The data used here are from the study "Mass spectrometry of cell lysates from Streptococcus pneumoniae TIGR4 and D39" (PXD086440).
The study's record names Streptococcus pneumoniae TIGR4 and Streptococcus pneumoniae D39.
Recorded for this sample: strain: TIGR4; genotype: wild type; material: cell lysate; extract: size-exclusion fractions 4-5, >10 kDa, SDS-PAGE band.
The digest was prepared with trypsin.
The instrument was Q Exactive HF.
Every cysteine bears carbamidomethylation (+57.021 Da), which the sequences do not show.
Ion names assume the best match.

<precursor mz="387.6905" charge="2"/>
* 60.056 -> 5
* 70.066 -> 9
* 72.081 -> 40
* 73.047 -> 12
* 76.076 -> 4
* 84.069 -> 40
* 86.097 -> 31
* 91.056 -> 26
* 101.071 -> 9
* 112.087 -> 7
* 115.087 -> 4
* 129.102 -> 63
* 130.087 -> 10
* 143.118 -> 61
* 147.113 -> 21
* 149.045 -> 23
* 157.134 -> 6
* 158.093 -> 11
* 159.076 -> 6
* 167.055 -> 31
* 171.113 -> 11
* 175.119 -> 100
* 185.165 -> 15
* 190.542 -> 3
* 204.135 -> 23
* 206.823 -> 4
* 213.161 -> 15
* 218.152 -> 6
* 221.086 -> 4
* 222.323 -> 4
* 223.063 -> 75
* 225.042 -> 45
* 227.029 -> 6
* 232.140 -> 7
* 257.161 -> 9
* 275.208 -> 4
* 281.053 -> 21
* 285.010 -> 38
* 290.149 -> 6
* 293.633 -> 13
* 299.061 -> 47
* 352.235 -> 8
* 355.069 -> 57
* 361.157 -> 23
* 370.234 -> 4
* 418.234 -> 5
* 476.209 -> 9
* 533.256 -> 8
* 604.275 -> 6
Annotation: 175.12 y1; 290.15 y2; 476.21 y4; 604.28 y5; 171.11 b2; 158.09 y1-NH3; 293.63 y5-H2O^2+; 143.12 a2; 72.08 immonium V; 101.07 immonium Q; 112.09 immonium R-NH3
Putative peptide: AVQDADR - highly likely, 90%
PTMs: none | Bond coverage: 4 of 6 | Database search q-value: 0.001 | Protein: Glutamine--fructose-6-phosphate aminotransferase [isomerizing] (glmS, Q97SQ9)